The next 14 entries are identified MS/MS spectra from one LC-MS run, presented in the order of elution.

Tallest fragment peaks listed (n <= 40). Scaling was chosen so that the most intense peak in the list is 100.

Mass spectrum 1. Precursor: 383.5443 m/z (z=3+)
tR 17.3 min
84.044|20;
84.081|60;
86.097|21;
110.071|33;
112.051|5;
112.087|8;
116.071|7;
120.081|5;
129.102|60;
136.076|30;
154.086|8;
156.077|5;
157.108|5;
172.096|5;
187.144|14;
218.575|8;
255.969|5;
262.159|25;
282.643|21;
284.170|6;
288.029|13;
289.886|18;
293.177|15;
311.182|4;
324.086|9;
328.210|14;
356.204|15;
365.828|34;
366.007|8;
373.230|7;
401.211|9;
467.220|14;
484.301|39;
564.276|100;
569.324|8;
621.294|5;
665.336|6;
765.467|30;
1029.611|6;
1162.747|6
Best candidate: RQAKTPERY (prob. 99%)
Calculated mass: 1147.6098 Da | Species: Homo sapiens | Measured neutral mass: 1147.611 Da
Fragment annotation:
84.044|20 "immonium E-H2O";
84.081|60 "immonium K-NH3";
86.097|21 "?";
110.071|33 "?";
112.051|5 "?";
112.087|8 "immonium R-NH3";
116.071|7 "?";
120.081|5 "?";
129.102|60 "?";
136.076|30 "immonium Y";
154.086|8 "?";
156.077|5 "?";
157.108|5 "?";
172.096|5 "?";
187.144|14 "?";
218.575|8 "?";
255.969|5 "?";
262.159|25 "?";
282.643|21 "y4++";
284.170|6 "b5-H2O++";
288.029|13 "?";
289.886|18 "?";
293.177|15 "b5++";
311.182|4 "?";
324.086|9 "?";
328.210|14 "a3";
356.204|15 "b3";
365.828|34 "?";
366.007|8 "?";
373.230|7 "?";
401.211|9 "?";
467.220|14 "y3";
484.301|39 "b4";
564.276|100 "y4";
569.324|8 "?";
621.294|5 "?";
665.336|6 "y5";
765.467|30 "?";
1029.611|6 "?";
1162.747|6 "?"

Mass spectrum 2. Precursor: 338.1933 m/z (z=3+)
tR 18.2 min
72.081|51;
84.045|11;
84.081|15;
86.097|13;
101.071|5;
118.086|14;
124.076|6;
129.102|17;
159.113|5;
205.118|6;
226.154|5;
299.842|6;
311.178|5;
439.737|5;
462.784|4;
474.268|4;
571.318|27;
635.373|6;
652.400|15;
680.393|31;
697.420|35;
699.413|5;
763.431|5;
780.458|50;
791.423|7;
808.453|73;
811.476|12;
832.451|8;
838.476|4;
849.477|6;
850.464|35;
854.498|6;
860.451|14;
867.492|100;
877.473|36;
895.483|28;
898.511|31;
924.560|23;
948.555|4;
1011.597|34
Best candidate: AQRRPAQSV (prob. 90%)
Calculated mass: 1011.5574 Da | Species: Homo sapiens | Measured neutral mass: 1011.558 Da
Fragment annotation:
72.081|51 "immonium V";
84.045|11 "immonium Q-NH3";
84.081|15 "?";
86.097|13 "?";
101.071|5 "immonium Q";
118.086|14 "y1";
124.076|6 "?";
129.102|17 "?";
159.113|5 "?";
205.118|6 "y2";
226.154|5 "?";
299.842|6 "?";
311.178|5 "?";
439.737|5 "b8-NH3++";
462.784|4 "?";
474.268|4 "?";
571.318|27 "?";
635.373|6 "?";
652.400|15 "a6";
680.393|31 "b6";
697.420|35 "?";
699.413|5 "?";
763.431|5 "?";
780.458|50 "a7";
791.423|7 "b7-NH3";
808.453|73 "b7";
811.476|12 "?";
832.451|8 "?";
838.476|4 "?";
849.477|6 "?";
850.464|35 "?";
854.498|6 "?";
860.451|14 "?";
867.492|100 "a8";
877.473|36 "b8-H2O";
895.483|28 "b8";
898.511|31 "?";
924.560|23 "?";
948.555|4 "?";
1011.597|34 "?"

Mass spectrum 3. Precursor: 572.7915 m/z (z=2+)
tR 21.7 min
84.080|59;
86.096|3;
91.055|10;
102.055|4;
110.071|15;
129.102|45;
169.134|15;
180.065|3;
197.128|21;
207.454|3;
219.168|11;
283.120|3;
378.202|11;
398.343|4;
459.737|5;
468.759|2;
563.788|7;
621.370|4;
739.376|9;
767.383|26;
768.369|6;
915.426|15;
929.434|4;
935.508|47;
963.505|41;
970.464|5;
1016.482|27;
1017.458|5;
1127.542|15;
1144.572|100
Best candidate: KTEDRHPVY (prob. 99%)
Calculated mass: 1143.5673 Da | Species: Homo sapiens | Measured neutral mass: 1143.568 Da
Fragment annotation:
84.080|59 "immonium K-NH3";
86.096|3 "?";
91.055|10 "?";
102.055|4 "immonium E";
110.071|15 "immonium H";
129.102|45 "?";
169.134|15 "?";
180.065|3 "?";
197.128|21 "?";
207.454|3 "?";
219.168|11 "?";
283.120|3 "?";
378.202|11 "y3";
398.343|4 "?";
459.737|5 "?";
468.759|2 "?";
563.788|7 "prec-H2O++";
621.370|4 "?";
739.376|9 "?";
767.383|26 "b6";
768.369|6 "?";
915.426|15 "y7";
929.434|4 "?";
935.508|47 "a8";
963.505|41 "b8";
970.464|5 "?";
1016.482|27 "y8";
1017.458|5 "?";
1127.542|15 "?";
1144.572|100 "prec"

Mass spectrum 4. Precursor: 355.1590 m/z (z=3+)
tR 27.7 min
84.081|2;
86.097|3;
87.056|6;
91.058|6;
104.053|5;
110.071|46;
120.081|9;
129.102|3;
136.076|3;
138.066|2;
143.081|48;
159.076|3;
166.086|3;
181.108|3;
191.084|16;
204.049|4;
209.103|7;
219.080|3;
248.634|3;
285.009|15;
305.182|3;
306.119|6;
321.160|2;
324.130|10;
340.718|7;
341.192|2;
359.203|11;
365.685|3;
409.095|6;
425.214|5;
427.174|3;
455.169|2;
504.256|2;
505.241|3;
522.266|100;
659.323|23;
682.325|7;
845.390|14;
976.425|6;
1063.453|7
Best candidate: SMDAHPSRY (prob. 99%)
Calculated mass: 1062.4553 Da | Measured neutral mass: 1062.455 Da
Fragment annotation:
84.081|2 "?";
86.097|3 "?";
87.056|6 "?";
91.058|6 "?";
104.053|5 "immonium M";
110.071|46 "immonium H";
120.081|9 "?";
129.102|3 "?";
136.076|3 "immonium Y";
138.066|2 "?";
143.081|48 "?";
159.076|3 "?";
166.086|3 "?";
181.108|3 "AH-CO internal";
191.084|16 "a2";
204.049|4 "?";
209.103|7 "AH internal";
219.080|3 "b2";
248.634|3 "?";
285.009|15 "?";
305.182|3 "?";
306.119|6 "?";
321.160|2 "?";
324.130|10 "DAH internal";
340.718|7 "?";
341.192|2 "PSR internal";
359.203|11 "?";
365.685|3 "y6++";
409.095|6 "?";
425.214|5 "y3";
427.174|3 "?";
455.169|2 "MDAH internal";
504.256|2 "y4-H2O";
505.241|3 "y4-NH3";
522.266|100 "y4";
659.323|23 "y5";
682.325|7 "?";
845.390|14 "y7";
976.425|6 "y8";
1063.453|7 "?"

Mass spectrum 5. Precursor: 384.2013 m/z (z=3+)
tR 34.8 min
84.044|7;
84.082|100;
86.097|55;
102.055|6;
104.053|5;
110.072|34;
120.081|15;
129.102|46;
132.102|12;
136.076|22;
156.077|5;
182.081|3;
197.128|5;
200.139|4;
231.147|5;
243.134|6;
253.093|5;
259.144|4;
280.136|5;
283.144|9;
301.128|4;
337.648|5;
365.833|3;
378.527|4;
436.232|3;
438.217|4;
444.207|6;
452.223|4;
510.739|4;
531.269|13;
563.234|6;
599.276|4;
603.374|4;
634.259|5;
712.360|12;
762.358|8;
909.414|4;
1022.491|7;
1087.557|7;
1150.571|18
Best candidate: KFYHDAKEI (prob. 99%)
Calculated mass: 1149.5819 Da | Species: Homo sapiens | Measured neutral mass: 1149.582 Da
Fragment annotation:
84.044|7 "immonium E-H2O";
84.082|100 "immonium K-NH3";
86.097|55 "immonium L/I";
102.055|6 "immonium E";
104.053|5 "?";
110.072|34 "immonium H";
120.081|15 "immonium F";
129.102|46 "?";
132.102|12 "y1";
136.076|22 "immonium Y";
156.077|5 "?";
182.081|3 "?";
197.128|5 "?";
200.139|4 "AK internal";
231.147|5 "?";
243.134|6 "y2-H2O";
253.093|5 "HD internal";
259.144|4 "b2-NH3";
280.136|5 "b4-NH3++";
283.144|9 "?";
301.128|4 "YH internal";
337.648|5 "b5-NH3++";
365.833|3 "?";
378.527|4 "prec-NH3+++";
436.232|3 "?";
438.217|4 "y7++";
444.207|6 "DAKE internal";
452.223|4 "HDAK internal";
510.739|4 "?";
531.269|13 "?";
563.234|6 "?";
599.276|4 "?";
603.374|4 "?";
634.259|5 "?";
712.360|12 "y6";
762.358|8 "b6";
909.414|4 "?";
1022.491|7 "y8";
1087.557|7 "?";
1150.571|18 "?"

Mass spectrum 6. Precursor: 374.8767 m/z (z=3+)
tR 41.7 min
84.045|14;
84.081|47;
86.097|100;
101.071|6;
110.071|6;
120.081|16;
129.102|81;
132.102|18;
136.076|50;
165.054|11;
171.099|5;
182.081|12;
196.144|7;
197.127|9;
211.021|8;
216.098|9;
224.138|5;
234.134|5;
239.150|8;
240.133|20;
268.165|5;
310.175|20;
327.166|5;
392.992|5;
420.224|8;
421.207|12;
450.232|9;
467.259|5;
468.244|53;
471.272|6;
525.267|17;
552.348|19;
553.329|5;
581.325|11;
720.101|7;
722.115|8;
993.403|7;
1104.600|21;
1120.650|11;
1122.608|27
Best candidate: QLKDLSQKY (prob. 90%)
Calculated mass: 1121.6081 Da | Species: Homo sapiens | Measured neutral mass: 1121.608 Da
Fragment annotation:
84.045|14 "immonium Q-NH3";
84.081|47 "immonium K-NH3";
86.097|100 "immonium L/I";
101.071|6 "a1";
110.071|6 "?";
120.081|16 "?";
129.102|81 "?";
132.102|18 "?";
136.076|50 "immonium Y";
165.054|11 "?";
171.099|5 "?";
182.081|12 "y1";
196.144|7 "?";
197.127|9 "?";
211.021|8 "?";
216.098|9 "SQ internal";
224.138|5 "b2-H2O";
234.134|5 "b4-H2O++";
239.150|8 "?";
240.133|20 "?";
268.165|5 "?";
310.175|20 "y2";
327.166|5 "?";
392.992|5 "?";
420.224|8 "y3-H2O";
421.207|12 "y3-NH3";
450.232|9 "?";
467.259|5 "b4-H2O";
468.244|53 "b4-NH3";
471.272|6 "b8++";
525.267|17 "y4";
552.348|19 "?";
553.329|5 "?";
581.325|11 "b5-NH3";
720.101|7 "?";
722.115|8 "?";
993.403|7 "?";
1104.600|21 "?";
1120.650|11 "?";
1122.608|27 "?"

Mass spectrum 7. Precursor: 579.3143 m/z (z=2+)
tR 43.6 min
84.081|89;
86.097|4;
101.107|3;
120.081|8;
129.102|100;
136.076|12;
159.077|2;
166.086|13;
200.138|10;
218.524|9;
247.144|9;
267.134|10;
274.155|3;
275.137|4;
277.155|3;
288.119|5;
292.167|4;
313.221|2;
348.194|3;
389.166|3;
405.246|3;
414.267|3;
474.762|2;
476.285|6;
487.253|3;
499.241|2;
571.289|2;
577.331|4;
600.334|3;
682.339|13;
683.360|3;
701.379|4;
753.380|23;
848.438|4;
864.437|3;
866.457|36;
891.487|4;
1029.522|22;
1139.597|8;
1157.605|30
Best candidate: KYLAKTGETF (prob. 99%)
Calculated mass: 1156.6128 Da | Species: Homo sapiens | Measured neutral mass: 1156.614 Da
Fragment annotation:
84.081|89 "immonium K-NH3";
86.097|4 "immonium L/I";
101.107|3 "a1";
120.081|8 "immonium F";
129.102|100 "?";
136.076|12 "immonium Y";
159.077|2 "?";
166.086|13 "y1";
200.138|10 "?";
218.524|9 "?";
247.144|9 "?";
267.134|10 "y2";
274.155|3 "b2-H2O";
275.137|4 "b2-NH3";
277.155|3 "?";
288.119|5 "TGE internal";
292.167|4 "b2";
313.221|2 "LAK internal";
348.194|3 "YLA internal";
389.166|3 "TGET internal";
405.246|3 "b3";
414.267|3 "LAKT internal";
474.762|2 "?";
476.285|6 "b4";
487.253|3 "?";
499.241|2 "?";
571.289|2 "?";
577.331|4 "?";
600.334|3 "?";
682.339|13 "y6";
683.360|3 "?";
701.379|4 "?";
753.380|23 "y7";
848.438|4 "y8-H2O";
864.437|3 "?";
866.457|36 "y8";
891.487|4 "b8";
1029.522|22 "y9";
1139.597|8 "?";
1157.605|30 "?"

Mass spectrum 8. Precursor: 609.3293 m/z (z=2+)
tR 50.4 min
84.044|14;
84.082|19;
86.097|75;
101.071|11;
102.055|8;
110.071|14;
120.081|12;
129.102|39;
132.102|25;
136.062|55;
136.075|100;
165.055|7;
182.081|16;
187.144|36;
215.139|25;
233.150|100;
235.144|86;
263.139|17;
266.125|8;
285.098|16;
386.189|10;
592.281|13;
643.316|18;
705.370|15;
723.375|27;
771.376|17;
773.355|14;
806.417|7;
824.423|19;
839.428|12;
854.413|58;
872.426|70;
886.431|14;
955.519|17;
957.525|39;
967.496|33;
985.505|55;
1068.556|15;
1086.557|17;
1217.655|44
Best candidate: VYKDHQTITI (prob. 99%)
Calculated mass: 1216.6452 Da | Species: Homo sapiens | Measured neutral mass: 1216.644 Da
Fragment annotation:
84.044|14 "immonium Q-NH3";
84.082|19 "immonium K-NH3";
86.097|75 "immonium L/I";
101.071|11 "immonium Q";
102.055|8 "?";
110.071|14 "immonium H";
120.081|12 "?";
129.102|39 "?";
132.102|25 "y1";
136.062|55 "?";
136.075|100 "immonium Y";
165.055|7 "?";
182.081|16 "?";
187.144|36 "?";
215.139|25 "y2-H2O";
233.150|100 "y2";
235.144|86 "a2";
263.139|17 "b2";
266.125|8 "HQ internal";
285.098|16 "?";
386.189|10 "b6++";
592.281|13 "?";
643.316|18 "b5";
705.370|15 "?";
723.375|27 "?";
771.376|17 "b6";
773.355|14 "?";
806.417|7 "?";
824.423|19 "?";
839.428|12 "?";
854.413|58 "b7-H2O";
872.426|70 "b7";
886.431|14 "?";
955.519|17 "y8";
957.525|39 "?";
967.496|33 "b8-H2O";
985.505|55 "b8";
1068.556|15 "b9-H2O";
1086.557|17 "b9";
1217.655|44 "prec"

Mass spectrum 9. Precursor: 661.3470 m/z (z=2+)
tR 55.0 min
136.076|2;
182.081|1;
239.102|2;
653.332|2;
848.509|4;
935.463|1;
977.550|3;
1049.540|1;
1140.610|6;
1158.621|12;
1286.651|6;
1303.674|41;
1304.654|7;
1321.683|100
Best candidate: QSEEARRLLGY (prob. 90%)
Calculated mass: 1320.6786 Da | Species: Homo sapiens | Measured neutral mass: 1320.679 Da
Fragment annotation:
136.076|2 "immonium Y";
182.081|1 "y1";
239.102|2 "y2";
653.332|2 "?";
848.509|4 "y7";
935.463|1 "?";
977.550|3 "y8";
1049.540|1 "?";
1140.610|6 "b10";
1158.621|12 "?";
1286.651|6 "?";
1303.674|41 "?";
1304.654|7 "?";
1321.683|100 "prec"

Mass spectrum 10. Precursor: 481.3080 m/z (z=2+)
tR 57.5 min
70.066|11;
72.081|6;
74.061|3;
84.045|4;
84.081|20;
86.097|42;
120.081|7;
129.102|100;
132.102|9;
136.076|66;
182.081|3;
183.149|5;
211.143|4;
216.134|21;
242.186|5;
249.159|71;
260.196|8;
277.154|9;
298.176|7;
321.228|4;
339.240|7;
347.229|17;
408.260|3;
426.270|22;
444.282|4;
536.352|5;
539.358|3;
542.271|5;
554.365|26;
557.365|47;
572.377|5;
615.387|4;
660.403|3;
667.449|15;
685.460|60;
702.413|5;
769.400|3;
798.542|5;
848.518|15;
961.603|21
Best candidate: YIKPISKL (prob. 99%)
Calculated mass: 960.6008 Da | Species: Homo sapiens | Measured neutral mass: 960.601 Da
Fragment annotation:
70.066|11 "immonium P";
72.081|6 "?";
74.061|3 "?";
84.045|4 "?";
84.081|20 "immonium K-NH3";
86.097|42 "immonium L/I";
120.081|7 "?";
129.102|100 "?";
132.102|9 "y1";
136.076|66 "immonium Y";
182.081|3 "?";
183.149|5 "PI-CO internal";
211.143|4 "PI internal";
216.134|21 "SK internal";
242.186|5 "y2-H2O";
249.159|71 "a2";
260.196|8 "y2";
277.154|9 "b2";
298.176|7 "PIS internal";
321.228|4 "?";
339.240|7 "IKP internal";
347.229|17 "y3";
408.260|3 "?";
426.270|22 "KPIS internal";
444.282|4 "?";
536.352|5 "?";
539.358|3 "y5-H2O";
542.271|5 "?";
554.365|26 "?";
557.365|47 "y5";
572.377|5 "?";
615.387|4 "b5";
660.403|3 "?";
667.449|15 "y6-H2O";
685.460|60 "y6";
702.413|5 "b6";
769.400|3 "?";
798.542|5 "y7";
848.518|15 "?";
961.603|21 "prec"

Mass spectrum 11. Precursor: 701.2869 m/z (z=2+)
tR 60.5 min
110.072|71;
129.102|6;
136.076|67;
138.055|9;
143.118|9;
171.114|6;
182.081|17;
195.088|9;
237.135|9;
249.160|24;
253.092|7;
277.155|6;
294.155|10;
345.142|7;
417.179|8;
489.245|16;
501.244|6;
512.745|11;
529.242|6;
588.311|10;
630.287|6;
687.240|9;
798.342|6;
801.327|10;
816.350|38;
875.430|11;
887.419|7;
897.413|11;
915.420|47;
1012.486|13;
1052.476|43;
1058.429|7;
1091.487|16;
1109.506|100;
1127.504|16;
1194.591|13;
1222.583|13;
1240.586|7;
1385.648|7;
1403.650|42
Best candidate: HTDM(ox)ADIEQYY (prob. 90%)
Calculated mass: 1400.5554 Da | Species: Homo sapiens | Measured neutral mass: 1400.559 Da
Fragment annotation:
110.072|71 "immonium H";
129.102|6 "?";
136.076|67 "immonium Y";
138.055|9 "?";
143.118|9 "?";
171.114|6 "?";
182.081|17 "y1";
195.088|9 "?";
237.135|9 "?";
249.160|24 "?";
253.092|7 "?";
277.155|6 "?";
294.155|10 "?";
345.142|7 "y2";
417.179|8 "?";
489.245|16 "?";
501.244|6 "?";
512.745|11 "?";
529.242|6 "?";
588.311|10 "?";
630.287|6 "?";
687.240|9 "b6";
798.342|6 "?";
801.327|10 "?";
816.350|38 "?";
875.430|11 "?";
887.419|7 "?";
897.413|11 "?";
915.420|47 "?";
1012.486|13 "?";
1052.476|43 "?";
1058.429|7 "?";
1091.487|16 "?";
1109.506|100 "?";
1127.504|16 "?";
1194.591|13 "?";
1222.583|13 "?";
1240.586|7 "?";
1385.648|7 "?";
1403.650|42 "?"

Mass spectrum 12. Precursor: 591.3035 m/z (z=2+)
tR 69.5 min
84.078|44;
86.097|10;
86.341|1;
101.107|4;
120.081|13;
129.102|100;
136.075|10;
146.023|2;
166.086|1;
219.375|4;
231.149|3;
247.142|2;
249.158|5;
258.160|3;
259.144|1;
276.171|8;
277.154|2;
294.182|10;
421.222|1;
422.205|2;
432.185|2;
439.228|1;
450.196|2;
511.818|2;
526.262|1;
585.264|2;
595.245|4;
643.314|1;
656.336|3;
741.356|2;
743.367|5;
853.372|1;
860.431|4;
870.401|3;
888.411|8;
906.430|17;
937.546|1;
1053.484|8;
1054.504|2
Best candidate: KFYSGTGFKF (prob. 99%)
Calculated mass: 1180.5917 Da | Species: Homo sapiens | Measured neutral mass: 1180.592 Da
Fragment annotation:
84.078|44 "?";
86.097|10 "?";
86.341|1 "?";
101.107|4 "a1";
120.081|13 "immonium F";
129.102|100 "?";
136.075|10 "immonium Y";
146.023|2 "?";
166.086|1 "y1";
219.375|4 "?";
231.149|3 "?";
247.142|2 "?";
249.158|5 "?";
258.160|3 "b2-H2O";
259.144|1 "b2-NH3";
276.171|8 "b2";
277.154|2 "y2-NH3";
294.182|10 "y2";
421.222|1 "b3-H2O";
422.205|2 "b3-NH3";
432.185|2 "?";
439.228|1 "b3";
450.196|2 "?";
511.818|2 "?";
526.262|1 "b4";
585.264|2 "?";
595.245|4 "?";
643.314|1 "?";
656.336|3 "y6";
741.356|2 "b7";
743.367|5 "y7";
853.372|1 "?";
860.431|4 "?";
870.401|3 "b8-H2O";
888.411|8 "b8";
906.430|17 "y8";
937.546|1 "?";
1053.484|8 "y9";
1054.504|2 "?"

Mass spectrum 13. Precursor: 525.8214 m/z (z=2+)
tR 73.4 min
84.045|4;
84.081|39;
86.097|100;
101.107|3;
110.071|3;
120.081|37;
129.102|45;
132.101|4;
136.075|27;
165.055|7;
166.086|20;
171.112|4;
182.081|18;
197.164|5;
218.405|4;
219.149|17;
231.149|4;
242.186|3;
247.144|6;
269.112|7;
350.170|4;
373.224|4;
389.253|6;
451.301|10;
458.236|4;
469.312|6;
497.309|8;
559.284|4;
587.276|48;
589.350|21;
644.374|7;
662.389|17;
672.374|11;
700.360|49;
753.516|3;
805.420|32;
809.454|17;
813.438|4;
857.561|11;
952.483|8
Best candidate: KLFPKGTIF (prob. 90%)
Calculated mass: 1049.6274 Da | Species: Homo sapiens | Measured neutral mass: 1049.628 Da
Fragment annotation:
84.045|4 "?";
84.081|39 "immonium K-NH3";
86.097|100 "immonium L/I";
101.107|3 "a1";
110.071|3 "?";
120.081|37 "immonium F";
129.102|45 "?";
132.101|4 "?";
136.075|27 "?";
165.055|7 "?";
166.086|20 "y1";
171.112|4 "?";
182.081|18 "?";
197.164|5 "?";
218.405|4 "?";
219.149|17 "?";
231.149|4 "?";
242.186|3 "b2";
247.144|6 "?";
269.112|7 "?";
350.170|4 "?";
373.224|4 "FPK internal";
389.253|6 "b3";
451.301|10 "?";
458.236|4 "?";
469.312|6 "?";
497.309|8 "PKGTI internal";
559.284|4 "?";
587.276|48 "?";
589.350|21 "?";
644.374|7 "y6-H2O";
662.389|17 "y6";
672.374|11 "?";
700.360|49 "?";
753.516|3 "?";
805.420|32 "?";
809.454|17 "y7";
813.438|4 "?";
857.561|11 "?";
952.483|8 "?"

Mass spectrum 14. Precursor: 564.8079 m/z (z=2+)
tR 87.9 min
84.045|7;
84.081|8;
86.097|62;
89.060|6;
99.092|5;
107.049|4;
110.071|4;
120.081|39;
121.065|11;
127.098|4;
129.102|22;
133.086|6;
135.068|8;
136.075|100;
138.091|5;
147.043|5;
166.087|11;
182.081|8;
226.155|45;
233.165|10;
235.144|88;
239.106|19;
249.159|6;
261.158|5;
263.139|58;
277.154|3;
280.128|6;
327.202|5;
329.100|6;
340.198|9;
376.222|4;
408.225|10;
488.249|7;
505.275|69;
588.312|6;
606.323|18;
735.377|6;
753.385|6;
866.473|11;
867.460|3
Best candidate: VYLFTPKNF (prob. 99%)
Calculated mass: 1127.6015 Da | Species: Homo sapiens | Measured neutral mass: 1127.601 Da
Fragment annotation:
84.045|7 "?";
84.081|8 "immonium K-NH3";
86.097|62 "immonium L/I";
89.060|6 "?";
99.092|5 "?";
107.049|4 "?";
110.071|4 "?";
120.081|39 "immonium F";
121.065|11 "?";
127.098|4 "?";
129.102|22 "?";
133.086|6 "?";
135.068|8 "?";
136.075|100 "immonium Y";
138.091|5 "?";
147.043|5 "?";
166.087|11 "y1";
182.081|8 "?";
226.155|45 "PK internal";
233.165|10 "LF-CO internal";
235.144|88 "a2";
239.106|19 "?";
249.159|6 "YL-CO internal";
261.158|5 "LF internal";
263.139|58 "b2";
277.154|3 "YL internal";
280.128|6 "y2";
327.202|5 "TPK internal";
329.100|6 "?";
340.198|9 "PKN internal";
376.222|4 "b3";
408.225|10 "y3";
488.249|7 "y4-NH3";
505.275|69 "y4";
588.312|6 "y5-H2O";
606.323|18 "y5";
735.377|6 "y6-H2O";
753.385|6 "y6";
866.473|11 "y7";
867.460|3 "?"

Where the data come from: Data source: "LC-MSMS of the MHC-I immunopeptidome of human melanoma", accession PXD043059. This sample is of Homo sapiens origin. Sample conditions: extract: MHC class I immunoprecipitated peptides. Digestion enzyme: none used. Measurements were performed with orbitrap as the instrument.